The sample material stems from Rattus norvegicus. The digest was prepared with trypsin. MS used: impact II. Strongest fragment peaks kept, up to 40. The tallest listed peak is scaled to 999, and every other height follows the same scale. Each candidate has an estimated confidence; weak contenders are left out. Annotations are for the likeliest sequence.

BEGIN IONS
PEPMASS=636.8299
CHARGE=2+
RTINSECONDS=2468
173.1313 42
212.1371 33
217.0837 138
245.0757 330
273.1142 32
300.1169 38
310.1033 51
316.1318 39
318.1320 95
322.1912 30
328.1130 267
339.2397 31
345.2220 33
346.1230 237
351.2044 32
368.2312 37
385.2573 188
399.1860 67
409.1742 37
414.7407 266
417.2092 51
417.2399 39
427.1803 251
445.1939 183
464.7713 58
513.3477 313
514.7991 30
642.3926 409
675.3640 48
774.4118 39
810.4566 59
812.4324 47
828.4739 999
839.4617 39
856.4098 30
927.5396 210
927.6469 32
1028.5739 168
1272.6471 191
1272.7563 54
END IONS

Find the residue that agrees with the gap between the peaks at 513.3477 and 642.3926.
Observed difference: 129.0449. Matching residue: glutamate (E). Residue mass: 129.0426.

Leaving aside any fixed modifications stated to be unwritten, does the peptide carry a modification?
No, none to report.

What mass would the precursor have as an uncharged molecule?
The value is 1271.645 Da, the product of (m/z − 1.00728) and 2.

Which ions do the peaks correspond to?
385.2573 -> y3 | 513.3477 -> y4 | 642.3926 -> y5 | 828.4739 -> y6 | 414.7407 -> y6++ | 927.5396 -> y7 | 1028.5739 -> y8 | 514.7991 -> y8++ | 245.0757 -> b2 | 346.1230 -> b3 | 445.1939 -> b4 | 368.2312 -> y3-NH3 | 810.4566 -> y6-H2O | 328.1130 -> b3-H2O | 427.1803 -> b4-H2O | 217.0837 -> a2 | 318.1320 -> a3 | 339.2397 -> int KPL

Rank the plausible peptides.
1. DETVWEKPLR	0.99

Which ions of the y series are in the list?
y3, y4, y5, y6, y7 and y8.

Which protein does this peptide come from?
Cytochrome P450 2D26 (Cyp2d26, P10634), residues 408 to 417 (not unique: other genes encoding it, 6).

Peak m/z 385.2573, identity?
Peak at m/z 385.2573, assigned y3: the last 3 residues (PLR), charge 1+.